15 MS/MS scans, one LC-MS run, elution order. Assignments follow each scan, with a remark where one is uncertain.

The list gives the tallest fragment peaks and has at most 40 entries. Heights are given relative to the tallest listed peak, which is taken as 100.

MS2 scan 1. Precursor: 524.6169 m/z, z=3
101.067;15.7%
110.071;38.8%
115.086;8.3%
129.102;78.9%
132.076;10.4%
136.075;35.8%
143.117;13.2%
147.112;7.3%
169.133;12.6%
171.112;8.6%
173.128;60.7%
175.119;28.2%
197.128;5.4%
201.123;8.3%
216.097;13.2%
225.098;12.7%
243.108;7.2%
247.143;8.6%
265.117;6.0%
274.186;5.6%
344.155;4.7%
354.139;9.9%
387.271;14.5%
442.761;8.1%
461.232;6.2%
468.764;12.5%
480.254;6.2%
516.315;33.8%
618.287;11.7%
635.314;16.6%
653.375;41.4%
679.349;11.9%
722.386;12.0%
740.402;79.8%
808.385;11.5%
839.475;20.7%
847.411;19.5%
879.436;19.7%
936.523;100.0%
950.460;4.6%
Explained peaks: -
Best candidate: no confident match
Some peaks fit a peptide that may have been co-isolated: KYTNQPVSHELVR, charge 3, m/z 524.28; its peaks: y1 175.119, y2 274.186, y3 387.271, y4 516.315, b5 635.314, y5 653.375, y6 740.402, y7 839.475, y8 936.523

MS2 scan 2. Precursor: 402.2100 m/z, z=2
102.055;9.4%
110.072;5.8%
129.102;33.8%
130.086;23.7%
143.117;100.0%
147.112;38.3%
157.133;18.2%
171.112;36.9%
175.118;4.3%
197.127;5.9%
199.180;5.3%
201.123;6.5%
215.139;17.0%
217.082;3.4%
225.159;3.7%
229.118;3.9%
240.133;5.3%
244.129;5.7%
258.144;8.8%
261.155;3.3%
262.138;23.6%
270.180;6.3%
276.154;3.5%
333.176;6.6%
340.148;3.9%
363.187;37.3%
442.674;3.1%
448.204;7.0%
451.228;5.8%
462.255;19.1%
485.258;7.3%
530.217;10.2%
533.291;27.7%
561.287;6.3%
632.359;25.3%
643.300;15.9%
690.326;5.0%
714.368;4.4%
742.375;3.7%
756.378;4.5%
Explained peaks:
m/z 147.112: y1
m/z 262.138: y2
m/z 333.176: y3
m/z 448.204: y4
m/z 561.287: y5
m/z 690.326: y6
m/z 129.102: y1-H2O
m/z 130.086: y1-NH3
m/z 244.129: y2-H2O
m/z 215.139: a2
m/z 102.055: Imm-E
Best candidate: LEIDADK
Confidence: near certain, 98%
Alternatives: none
Monoisotopic mass: 802.4072 Da
Another precursor seems to contribute: GIVAVTDK, charge 2, m/z 401.74; its peaks: b2 171.112, b3 270.180, y3 363.187, y4 462.255, y5 533.291, y6 632.359

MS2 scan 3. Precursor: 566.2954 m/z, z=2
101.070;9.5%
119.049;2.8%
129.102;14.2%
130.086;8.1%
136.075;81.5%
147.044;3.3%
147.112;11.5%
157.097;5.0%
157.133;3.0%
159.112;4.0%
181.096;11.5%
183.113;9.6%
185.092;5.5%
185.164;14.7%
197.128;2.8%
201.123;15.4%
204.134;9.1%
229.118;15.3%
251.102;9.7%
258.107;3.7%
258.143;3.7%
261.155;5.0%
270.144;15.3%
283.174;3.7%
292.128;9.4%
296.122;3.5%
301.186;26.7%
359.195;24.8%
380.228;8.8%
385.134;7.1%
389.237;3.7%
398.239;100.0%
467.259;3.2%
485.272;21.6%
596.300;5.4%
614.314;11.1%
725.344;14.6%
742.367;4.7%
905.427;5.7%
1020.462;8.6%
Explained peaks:
m/z 147.112: y1
m/z 389.237: y3
m/z 614.314: b5
m/z 129.102: y1-H2O
m/z 130.086: y1-NH3
m/z 258.143: y2-H2O
m/z 596.300: b5-H2O
m/z 725.344: b6-H2O
m/z 101.070: Imm-Q
Best candidate: KQELDEIEK
Confidence: toss-up, 40%
Alternatives: none
Another precursor seems to contribute: LDYQESPPGK, charge 2, m/z 567.28; its peaks: y2 204.134, b2 229.118, y3 301.186, y4 398.239, y5 485.272, y9 1020.462

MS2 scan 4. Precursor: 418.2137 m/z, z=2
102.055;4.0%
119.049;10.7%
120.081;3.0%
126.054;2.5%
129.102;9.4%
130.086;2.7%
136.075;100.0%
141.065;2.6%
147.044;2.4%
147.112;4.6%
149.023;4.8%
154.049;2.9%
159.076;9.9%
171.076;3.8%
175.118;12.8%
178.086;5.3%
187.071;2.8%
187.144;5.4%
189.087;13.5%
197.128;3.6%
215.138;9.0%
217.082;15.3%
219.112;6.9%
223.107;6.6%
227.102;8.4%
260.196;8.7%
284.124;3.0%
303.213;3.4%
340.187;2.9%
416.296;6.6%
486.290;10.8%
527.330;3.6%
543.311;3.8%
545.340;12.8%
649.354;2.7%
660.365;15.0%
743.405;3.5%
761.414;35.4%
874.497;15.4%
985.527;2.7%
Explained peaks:
m/z 147.112: y1
m/z 260.196: y2
m/z 486.290: y4
m/z 649.354: y5
m/z 187.071: b2
m/z 129.102: y1-H2O
m/z 130.086: y1-NH3
m/z 159.076: a2
m/z 340.187: PEL internal
m/z 102.055: Imm-E
m/z 136.075: Imm-Y
Best candidate: DAYPELK
Confidence: likely, 70%
Alternatives: none
Another precursor seems to contribute: YSELTDELKR, charge 3, m/z 418.55; its peaks: y1 175.118, y2 303.213, y3 416.296, y4 545.340, y5 660.365, y6 761.414, y7 874.497

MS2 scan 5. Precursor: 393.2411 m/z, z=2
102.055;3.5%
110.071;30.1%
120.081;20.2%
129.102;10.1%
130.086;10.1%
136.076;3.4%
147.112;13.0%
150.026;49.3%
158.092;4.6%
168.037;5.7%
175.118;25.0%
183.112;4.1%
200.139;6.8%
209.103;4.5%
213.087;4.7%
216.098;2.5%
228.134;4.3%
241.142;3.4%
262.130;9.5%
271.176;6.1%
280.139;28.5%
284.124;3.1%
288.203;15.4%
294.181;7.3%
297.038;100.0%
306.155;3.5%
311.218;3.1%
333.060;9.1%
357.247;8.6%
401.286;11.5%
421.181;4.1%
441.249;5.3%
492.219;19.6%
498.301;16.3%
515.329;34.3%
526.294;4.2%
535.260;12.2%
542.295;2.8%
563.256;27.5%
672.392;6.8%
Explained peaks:
m/z 147.112: y1
m/z 357.247: y3
m/z 672.392: y6
m/z 526.294: b5
m/z 129.102: y1-H2O
m/z 130.086: y1-NH3
Best candidate: IDVTPIK
Confidence: likely, 75%
Alternatives: none

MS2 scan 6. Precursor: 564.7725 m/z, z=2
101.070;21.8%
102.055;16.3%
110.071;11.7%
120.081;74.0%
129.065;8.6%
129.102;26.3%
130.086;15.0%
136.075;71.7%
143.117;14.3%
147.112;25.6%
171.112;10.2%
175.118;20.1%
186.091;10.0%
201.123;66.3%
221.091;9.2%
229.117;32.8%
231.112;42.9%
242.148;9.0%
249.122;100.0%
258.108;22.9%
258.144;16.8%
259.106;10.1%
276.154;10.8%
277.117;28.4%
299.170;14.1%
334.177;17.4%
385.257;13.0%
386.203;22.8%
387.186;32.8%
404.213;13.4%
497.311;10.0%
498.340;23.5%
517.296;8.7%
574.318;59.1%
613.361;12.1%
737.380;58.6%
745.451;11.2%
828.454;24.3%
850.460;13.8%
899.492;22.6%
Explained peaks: -
Best candidate: unidentified

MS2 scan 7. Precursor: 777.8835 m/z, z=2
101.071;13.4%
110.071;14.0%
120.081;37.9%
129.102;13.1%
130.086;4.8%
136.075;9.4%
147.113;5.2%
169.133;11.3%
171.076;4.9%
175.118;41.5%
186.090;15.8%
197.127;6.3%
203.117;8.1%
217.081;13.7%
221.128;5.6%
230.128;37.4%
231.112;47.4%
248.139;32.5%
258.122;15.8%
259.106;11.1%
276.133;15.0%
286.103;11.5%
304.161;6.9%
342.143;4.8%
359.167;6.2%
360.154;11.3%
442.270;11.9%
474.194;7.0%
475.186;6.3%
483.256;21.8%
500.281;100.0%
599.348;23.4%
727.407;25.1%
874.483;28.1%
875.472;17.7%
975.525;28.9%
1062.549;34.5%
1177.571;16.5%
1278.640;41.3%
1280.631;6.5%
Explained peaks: -
Best candidate: unidentified

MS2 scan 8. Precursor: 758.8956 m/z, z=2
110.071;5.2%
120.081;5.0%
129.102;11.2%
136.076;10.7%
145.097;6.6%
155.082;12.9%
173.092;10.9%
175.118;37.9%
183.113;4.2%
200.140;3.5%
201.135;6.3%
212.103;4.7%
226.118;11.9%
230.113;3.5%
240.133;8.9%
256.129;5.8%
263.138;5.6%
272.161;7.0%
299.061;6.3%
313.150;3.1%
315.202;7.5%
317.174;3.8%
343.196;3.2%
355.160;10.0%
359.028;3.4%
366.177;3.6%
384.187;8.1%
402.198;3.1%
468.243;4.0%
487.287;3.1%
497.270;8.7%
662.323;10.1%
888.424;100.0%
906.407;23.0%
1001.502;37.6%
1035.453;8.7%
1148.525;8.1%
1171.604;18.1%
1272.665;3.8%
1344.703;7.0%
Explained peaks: -
Best candidate: no peptide assigned

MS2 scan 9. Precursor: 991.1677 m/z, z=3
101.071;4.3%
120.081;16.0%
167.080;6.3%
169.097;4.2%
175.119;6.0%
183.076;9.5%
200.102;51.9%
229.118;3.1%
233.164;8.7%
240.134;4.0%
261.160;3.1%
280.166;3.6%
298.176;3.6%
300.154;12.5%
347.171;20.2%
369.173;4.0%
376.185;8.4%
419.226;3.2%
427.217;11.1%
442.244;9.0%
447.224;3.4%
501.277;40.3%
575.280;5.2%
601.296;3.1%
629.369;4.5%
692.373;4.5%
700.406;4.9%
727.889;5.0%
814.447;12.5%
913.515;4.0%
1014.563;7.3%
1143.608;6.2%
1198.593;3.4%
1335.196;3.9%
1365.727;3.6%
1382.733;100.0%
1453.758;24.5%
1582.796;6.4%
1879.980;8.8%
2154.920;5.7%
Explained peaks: -
Best candidate: none found
Some peaks fit a peptide that may have been co-isolated: AQFLDALNDTPSLEAPAAETVNAKPSAAR, charge 3, m/z 990.17; its peaks: y1 175.119, b2 200.102, b3 347.171, y5 501.277, b5 575.280, y6 629.369, y7 700.406, y8 814.447, y10 1014.563, y11 1143.608, y14 1382.733, y19 1879.980

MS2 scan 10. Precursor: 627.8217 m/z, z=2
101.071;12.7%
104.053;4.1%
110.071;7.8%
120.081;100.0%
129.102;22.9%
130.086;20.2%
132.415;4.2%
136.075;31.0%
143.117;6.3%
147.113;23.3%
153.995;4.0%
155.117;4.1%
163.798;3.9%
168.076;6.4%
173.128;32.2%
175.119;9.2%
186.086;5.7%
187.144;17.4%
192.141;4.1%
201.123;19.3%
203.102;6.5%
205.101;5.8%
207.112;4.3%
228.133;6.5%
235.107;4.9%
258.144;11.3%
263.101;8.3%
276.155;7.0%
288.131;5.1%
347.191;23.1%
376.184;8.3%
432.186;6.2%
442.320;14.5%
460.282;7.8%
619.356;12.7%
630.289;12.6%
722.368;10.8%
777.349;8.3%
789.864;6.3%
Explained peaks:
m/z 147.113: y1
m/z 276.155: y2
m/z 347.191: y3
m/z 460.282: y4
m/z 722.368: y6
m/z 186.086: b2
m/z 129.102: y1-H2O
m/z 130.086: y1-NH3
m/z 258.144: y2-H2O
m/z 168.076: b2-H2O
m/z 630.289: b6-H2O
m/z 777.349: b7-H2O
m/z 101.071: a1
m/z 173.128: SI-CO internal
m/z 201.123: SI internal
m/z 207.112: FS-CO internal
m/z 235.107: FS internal
m/z 263.101: DF internal
m/z 376.184: IDF internal
m/z 120.081: Imm-F
Best candidate: QGFSIDFIAEK
Confidence: very likely, 95%
Alternatives: none
Monoisotopic mass: 1253.6292 Da

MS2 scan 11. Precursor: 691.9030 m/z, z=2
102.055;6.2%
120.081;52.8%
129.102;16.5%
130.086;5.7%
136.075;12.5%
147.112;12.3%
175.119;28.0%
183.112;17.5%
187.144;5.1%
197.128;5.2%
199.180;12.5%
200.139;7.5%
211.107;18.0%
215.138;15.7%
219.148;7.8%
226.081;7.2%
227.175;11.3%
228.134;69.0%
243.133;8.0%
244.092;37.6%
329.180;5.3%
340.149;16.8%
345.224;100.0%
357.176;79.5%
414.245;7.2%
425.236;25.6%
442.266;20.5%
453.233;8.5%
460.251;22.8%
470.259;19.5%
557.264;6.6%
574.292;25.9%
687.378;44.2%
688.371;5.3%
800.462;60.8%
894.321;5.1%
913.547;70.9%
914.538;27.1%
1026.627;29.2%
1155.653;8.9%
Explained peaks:
m/z 147.112: y1
m/z 913.547: y10
m/z 1026.627: y11
m/z 243.133: b2
m/z 357.176: b4
m/z 470.259: b5
m/z 129.102: y1-H2O
m/z 130.086: y1-NH3
m/z 215.138: a2
m/z 329.180: a4
m/z 442.266: a5
m/z 226.081: EGG-H2O internal
m/z 228.134: GGL internal
m/z 244.092: EGG internal
m/z 102.055: Imm-E
Best candidate: IEGGLAGGNAAVLLK
Confidence: very likely, 85%
Alternatives: none
Monoisotopic mass: 1381.7929 Da

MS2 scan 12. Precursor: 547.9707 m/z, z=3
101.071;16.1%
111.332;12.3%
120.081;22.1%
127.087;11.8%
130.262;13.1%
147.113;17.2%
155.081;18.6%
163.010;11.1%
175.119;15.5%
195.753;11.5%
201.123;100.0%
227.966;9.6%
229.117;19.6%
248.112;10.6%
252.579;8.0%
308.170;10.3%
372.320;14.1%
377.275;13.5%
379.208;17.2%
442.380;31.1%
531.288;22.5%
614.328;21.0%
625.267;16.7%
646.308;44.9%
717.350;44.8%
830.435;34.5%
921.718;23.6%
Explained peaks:
m/z 175.119: y1
m/z 531.288: y4
m/z 646.308: y5
m/z 717.350: y6
m/z 830.435: y7
m/z 155.081: b2
m/z 614.328: b6
m/z 127.087: a2
m/z 101.071: Imm-Q
m/z 120.081: Imm-F
Best candidate: GPLFAQVVLADEINR
Confidence: near certain, 98%
Alternatives: none
Monoisotopic mass: 1640.8886 Da

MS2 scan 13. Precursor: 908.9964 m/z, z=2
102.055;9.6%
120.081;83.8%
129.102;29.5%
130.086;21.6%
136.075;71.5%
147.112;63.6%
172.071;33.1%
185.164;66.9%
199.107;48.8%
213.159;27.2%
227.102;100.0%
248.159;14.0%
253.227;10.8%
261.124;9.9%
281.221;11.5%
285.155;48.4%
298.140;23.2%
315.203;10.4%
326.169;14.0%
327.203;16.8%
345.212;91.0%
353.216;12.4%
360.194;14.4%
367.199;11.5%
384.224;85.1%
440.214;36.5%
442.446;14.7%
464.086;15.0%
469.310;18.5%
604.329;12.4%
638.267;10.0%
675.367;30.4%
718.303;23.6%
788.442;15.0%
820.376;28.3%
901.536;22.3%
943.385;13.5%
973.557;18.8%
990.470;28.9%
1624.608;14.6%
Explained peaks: -
Best candidate: no reliable match

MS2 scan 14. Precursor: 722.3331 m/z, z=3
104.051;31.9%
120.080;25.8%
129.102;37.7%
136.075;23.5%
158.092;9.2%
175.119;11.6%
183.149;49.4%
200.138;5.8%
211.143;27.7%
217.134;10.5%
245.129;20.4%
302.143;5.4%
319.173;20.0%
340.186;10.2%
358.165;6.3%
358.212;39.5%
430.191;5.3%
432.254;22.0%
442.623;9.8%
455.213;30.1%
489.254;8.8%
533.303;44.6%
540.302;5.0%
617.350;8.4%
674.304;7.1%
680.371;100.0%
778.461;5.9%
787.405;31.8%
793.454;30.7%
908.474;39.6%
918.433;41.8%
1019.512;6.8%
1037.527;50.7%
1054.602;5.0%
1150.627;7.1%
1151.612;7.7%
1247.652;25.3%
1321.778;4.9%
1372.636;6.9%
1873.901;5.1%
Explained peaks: -
Best candidate: unidentified
Some peaks fit a peptide that may have been co-isolated: DDAKPFLMPIEDIFTISGR, charge 3, m/z 722.37; its peaks: y1 175.119, y3 319.173, b4 430.191, y4 432.254, y5 533.303, y6 680.371, y7 793.454, b8 918.433, y9 1037.527

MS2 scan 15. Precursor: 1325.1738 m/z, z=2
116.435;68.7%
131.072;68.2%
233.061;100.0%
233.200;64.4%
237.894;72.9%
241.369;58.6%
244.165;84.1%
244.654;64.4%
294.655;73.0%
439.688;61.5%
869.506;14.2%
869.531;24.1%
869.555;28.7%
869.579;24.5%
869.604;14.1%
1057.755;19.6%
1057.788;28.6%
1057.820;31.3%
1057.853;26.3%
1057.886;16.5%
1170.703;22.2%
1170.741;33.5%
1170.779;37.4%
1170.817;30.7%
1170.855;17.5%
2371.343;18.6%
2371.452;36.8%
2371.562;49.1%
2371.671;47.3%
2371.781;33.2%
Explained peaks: -
Best candidate: unassigned

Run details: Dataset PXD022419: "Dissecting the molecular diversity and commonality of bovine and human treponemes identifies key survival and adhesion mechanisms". Recorded for this sample: material: cell pellet. Peptides were produced with trypsin as the protease. Instrument used: Q Exactive.